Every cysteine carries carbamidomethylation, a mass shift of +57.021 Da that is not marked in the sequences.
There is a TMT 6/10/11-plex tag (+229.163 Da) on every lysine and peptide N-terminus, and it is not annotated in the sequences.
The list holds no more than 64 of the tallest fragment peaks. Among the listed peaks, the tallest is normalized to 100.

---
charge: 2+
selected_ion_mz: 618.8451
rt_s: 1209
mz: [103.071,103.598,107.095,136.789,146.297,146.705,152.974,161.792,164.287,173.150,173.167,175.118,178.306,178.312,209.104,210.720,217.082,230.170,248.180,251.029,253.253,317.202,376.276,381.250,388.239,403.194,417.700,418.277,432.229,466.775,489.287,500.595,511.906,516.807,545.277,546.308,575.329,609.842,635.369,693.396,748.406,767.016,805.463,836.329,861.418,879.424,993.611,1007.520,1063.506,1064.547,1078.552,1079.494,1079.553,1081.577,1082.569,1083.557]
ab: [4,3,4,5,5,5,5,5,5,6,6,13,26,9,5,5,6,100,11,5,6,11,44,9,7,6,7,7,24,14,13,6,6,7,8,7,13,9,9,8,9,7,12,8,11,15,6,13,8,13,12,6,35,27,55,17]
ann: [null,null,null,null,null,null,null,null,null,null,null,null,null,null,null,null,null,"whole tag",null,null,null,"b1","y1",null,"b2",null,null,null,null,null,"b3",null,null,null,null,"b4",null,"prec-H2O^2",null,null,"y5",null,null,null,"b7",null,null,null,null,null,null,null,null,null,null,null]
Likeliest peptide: SATGAEDK
Match probability: 95%
Modifications: only the fixed ones
Calculated monoisotopic mass: 1235.6763 Da
Matched intensity: 30%
Backbone bonds with an ion: 5 of 7
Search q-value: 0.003
Protein: Bifunctional glutamate/proline--tRNA ligase (Eprs1, Q8CGC7)
Protein's organism: Mus musculus
Neutral mass: 1235.676 Da
Termini: one end was not made by the enzyme
Order taken from the database: A5-D7

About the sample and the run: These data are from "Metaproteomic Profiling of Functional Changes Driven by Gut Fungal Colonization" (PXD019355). The sample was sourced from Mus musculus. The sample: material: jejunal tissue. Digestion: trypsin. Data were collected with HCD fragmentation on Orbitrap Fusion Lumos.